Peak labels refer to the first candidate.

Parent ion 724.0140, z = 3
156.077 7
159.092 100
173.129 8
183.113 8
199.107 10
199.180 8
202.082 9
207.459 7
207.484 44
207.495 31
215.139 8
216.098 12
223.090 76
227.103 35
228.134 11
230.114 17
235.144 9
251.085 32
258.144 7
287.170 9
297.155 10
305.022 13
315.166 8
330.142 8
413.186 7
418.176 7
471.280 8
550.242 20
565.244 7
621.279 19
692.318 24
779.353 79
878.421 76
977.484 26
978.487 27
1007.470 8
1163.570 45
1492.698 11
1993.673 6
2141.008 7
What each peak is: 159.092 [Imm-W], 779.353 [y7+], 878.421 [y8+], 223.090 [a2+], 1163.570 [y10+], 251.085 [b2+], 978.487 [y9+ iso1], 977.484 [y9+], 692.318 [y6+], 550.242 [y4+], 621.279 [y5+], 230.114 [int SAA], 216.098 [int SQ], 1492.698 [y13+], 228.134 [int IN], 297.155 [int INS-H2O], 202.082 [int NS], 315.166 [int INS], 330.142 [int NSQ], 1007.470 [b10+], 565.244 [b6+], 258.144 [int GSL], 413.186 [y3+]
Suggested sequence: FCGGSLINSQWVVSAAHCYK, 0.99
Mods: none
Formula: C97H144N26O27S2
Theoretical neutral mass: 2169.0136 Da
Precursor mass error: +3.0 ppm
Peptide ends: one end was not made by the enzyme
Order not shown by the fragments: F1-C2, G3-L6, N8-Q10, C18-K20

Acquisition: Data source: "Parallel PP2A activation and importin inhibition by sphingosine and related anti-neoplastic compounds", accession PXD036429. Species: Mus musculus. Protein digestion was performed with trypsin. The measurements used Q Exactive HF as the mass spectrometer and HCD for fragmentation.